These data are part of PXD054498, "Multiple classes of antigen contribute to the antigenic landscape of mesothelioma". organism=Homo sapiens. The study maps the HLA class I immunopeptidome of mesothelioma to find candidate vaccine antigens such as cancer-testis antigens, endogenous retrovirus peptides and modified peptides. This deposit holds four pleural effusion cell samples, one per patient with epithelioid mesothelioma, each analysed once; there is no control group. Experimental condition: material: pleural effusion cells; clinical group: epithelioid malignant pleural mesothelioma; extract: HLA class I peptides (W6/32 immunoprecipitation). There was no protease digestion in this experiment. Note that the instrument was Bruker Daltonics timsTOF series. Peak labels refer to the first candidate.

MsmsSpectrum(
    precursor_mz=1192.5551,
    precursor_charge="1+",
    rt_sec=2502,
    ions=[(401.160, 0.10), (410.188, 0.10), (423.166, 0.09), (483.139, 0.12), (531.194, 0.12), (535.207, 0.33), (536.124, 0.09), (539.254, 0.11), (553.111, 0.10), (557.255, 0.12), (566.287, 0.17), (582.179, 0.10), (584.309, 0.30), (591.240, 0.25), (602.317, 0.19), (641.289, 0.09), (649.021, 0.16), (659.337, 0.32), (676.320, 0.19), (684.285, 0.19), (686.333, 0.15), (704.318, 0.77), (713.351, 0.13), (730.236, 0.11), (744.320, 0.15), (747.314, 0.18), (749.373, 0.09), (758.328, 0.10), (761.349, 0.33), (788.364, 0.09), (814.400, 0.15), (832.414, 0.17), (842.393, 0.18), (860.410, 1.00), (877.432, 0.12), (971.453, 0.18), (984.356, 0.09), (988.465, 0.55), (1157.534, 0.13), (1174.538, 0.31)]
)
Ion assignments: 591.240 (b5), 602.317 (y5), 659.337 (y6), 676.320 (a6), 686.333 (b6-H2O), 704.318 (b6), 744.320 (b7-NH3), 761.349 (b7), 832.414 (a8), 842.393 (b8-H2O), 860.410 (b8), 971.453 (b9-NH3), 988.465 (b9), 1174.538 (p-H2O)
ID: FEEQGIGVQW
Estimated confidence: 99%
Elemental formula: C55H77N13O17; Calculated monoisotopic mass: 1191.5560 Da; Matched intensity: 58%; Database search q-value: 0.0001; From protein: Phospholipid-transporting ATPase ABCA1 (ABCA1, O95477)